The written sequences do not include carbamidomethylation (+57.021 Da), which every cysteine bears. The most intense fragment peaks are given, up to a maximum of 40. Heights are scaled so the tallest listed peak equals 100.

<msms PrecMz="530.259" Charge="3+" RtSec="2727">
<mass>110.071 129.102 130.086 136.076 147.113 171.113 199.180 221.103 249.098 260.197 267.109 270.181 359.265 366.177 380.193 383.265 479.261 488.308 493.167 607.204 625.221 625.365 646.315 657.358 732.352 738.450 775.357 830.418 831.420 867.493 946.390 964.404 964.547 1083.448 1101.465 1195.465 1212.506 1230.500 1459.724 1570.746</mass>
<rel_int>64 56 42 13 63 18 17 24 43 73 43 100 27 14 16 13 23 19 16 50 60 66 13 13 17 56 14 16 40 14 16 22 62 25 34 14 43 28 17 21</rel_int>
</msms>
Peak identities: 110.071 is Imm-H | 129.102 is y1-H2O | 130.086 is y1-NH3 | 147.113 is y1 | 249.098 is b2-H2O | 260.197 is y2 | 267.109 is b2 | 359.265 is y3 | 366.177 is internal HEV | 380.193 is internal ELH | 479.261 is internal LHEV | 488.308 is y4 | 493.167 is b4-H2O | 625.221 is b5 | 625.365 is y5 | 738.450 is y6 | 867.493 is y7 | 946.390 is b8-H2O | 964.404 is b8 | 964.547 is y8 | 1083.448 is b9-H2O | 1101.465 is b9 | 1230.500 is b10 | 1459.724 is y12
Candidate: EHEDNPELHEVLK
Match confidence: very strong, 99%
Monoisotopic mass: 1587.7529 Da | Matched intensity: 68% | Bond coverage: 10 of 12 | Precursor neutral mass: 1587.755 Da | Termini: one end was not made by the enzyme | Order taken from the database: E3-N5

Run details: Enzyme: trypsin. The instrument in this experiment was Orbitrap Exploris 480.